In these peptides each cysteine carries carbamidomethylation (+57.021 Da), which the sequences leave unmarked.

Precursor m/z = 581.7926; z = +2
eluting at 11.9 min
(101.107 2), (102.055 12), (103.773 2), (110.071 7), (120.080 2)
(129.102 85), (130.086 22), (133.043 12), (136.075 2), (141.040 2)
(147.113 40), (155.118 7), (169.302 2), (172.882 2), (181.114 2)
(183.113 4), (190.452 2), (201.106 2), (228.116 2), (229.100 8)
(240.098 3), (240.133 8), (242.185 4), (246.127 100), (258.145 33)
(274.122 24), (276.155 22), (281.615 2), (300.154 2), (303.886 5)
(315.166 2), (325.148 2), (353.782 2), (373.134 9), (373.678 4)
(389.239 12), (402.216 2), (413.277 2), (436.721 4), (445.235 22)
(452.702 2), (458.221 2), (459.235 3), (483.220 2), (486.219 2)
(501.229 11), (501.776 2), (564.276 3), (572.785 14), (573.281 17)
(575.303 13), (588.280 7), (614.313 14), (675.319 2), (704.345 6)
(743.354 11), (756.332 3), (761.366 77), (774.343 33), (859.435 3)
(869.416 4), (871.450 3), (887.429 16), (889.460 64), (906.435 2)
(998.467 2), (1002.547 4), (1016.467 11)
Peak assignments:
147.113 → y1 +K
276.155 → y2 +E
389.239 → y3 +I
575.303 → y5 +GE
704.345 → y6 +E
761.366 → y7 +G
889.460 → y8 +K
445.235 → y8 2+
1002.547 → y9 +L
501.776 → y9 2+
274.122 → b2 +CL
402.216 → b3 +K
459.235 → b4 +G
588.280 → b5 +E
774.343 → b7 +GE
887.429 → b8 +I
1016.467 → b9 +E
129.102 → y1-H2O
130.086 → y1-NH3
258.145 → y2-H2O
743.354 → y7-H2O
871.450 → y8-H2O
436.721 → y8-NH3 2+
756.332 → b7-H2O
869.416 → b8-H2O
998.467 → b9-H2O
133.043 → a1
246.127 → a2
859.435 → a8
572.785 → p-H2O 2+
573.281 → p-NH3 2+
242.185 → int. LK
300.154 → int. GEI
315.166 → int. KGE
373.134 → int. GEGE
101.107 → Imm-K
102.055 → Imm-E
Best match: CLKGEGEIEK
Estimated probability: 0.99
Other contenders: n/a
Modifications: only the fixed ones
Calculated mass: 1161.5700 Da
Error: +0.6 ppm
Intensity explained: 86%
Bond coverage: 8 of 9
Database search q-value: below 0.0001
Source protein: Early endosome antigen 1 (EEA1, Q15075)
Protein's organism: Homo sapiens
Precursor neutral mass: 1161.571 Da
Order not shown by the fragments: G6-E7

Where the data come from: Sample: Homo sapiens. The sample: material: right atrium biopsy; clinical group: mitral valve regurgitation; fraction: 5. Protease used: trypsin. Acquired on Q Exactive with HCD.